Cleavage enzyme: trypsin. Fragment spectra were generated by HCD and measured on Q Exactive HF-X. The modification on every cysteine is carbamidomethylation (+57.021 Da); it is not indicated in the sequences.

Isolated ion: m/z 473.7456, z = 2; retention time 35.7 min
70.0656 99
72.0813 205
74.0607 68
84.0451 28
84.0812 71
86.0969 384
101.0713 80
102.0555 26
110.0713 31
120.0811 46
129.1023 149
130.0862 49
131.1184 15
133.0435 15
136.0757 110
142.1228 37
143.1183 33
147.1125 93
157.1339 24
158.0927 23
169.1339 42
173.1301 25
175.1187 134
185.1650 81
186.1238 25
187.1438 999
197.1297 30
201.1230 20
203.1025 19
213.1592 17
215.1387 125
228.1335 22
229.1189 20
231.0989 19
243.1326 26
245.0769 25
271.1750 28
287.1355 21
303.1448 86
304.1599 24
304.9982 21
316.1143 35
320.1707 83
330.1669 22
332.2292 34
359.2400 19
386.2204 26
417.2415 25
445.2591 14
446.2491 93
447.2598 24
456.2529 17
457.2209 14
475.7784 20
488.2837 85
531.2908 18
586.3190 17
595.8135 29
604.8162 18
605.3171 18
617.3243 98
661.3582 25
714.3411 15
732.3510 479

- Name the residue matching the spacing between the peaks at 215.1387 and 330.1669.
  Gap: 115.0282 | Match: aspartate (D) | Residue mass: 115.0269

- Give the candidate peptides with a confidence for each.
  TIDEAIER, 99%

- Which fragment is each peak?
  175.1187 = y1, 304.1599 = y2, 417.2415 = y3, 488.2837 = y4, 617.3243 = y5, 732.3510 = y6, 215.1387 = b2, 330.1669 = b3, 158.0927 = y1-NH3, 287.1355 = y2-NH3, 714.3411 = y6-H2O, 197.1297 = b2-H2O, 74.0607 = a1, 187.1438 = a2, 201.1230 = internal ID-CO, 229.1189 = internal ID, 243.1326 = internal IE, 245.0769 = internal DE, 316.1143 = internal DEA, 84.0451 = immonium E-H2O, 86.0969 = immonium L/I, 102.0555 = immonium E

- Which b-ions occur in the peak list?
  b2 and b3.

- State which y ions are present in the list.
  y1, y2, y3, y4, y5 and y6.

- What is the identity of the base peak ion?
  Peak m/z 187.1438 -> a2: the first 2 residues (TI), charge 1+, minus CO.

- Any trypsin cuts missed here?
  None present.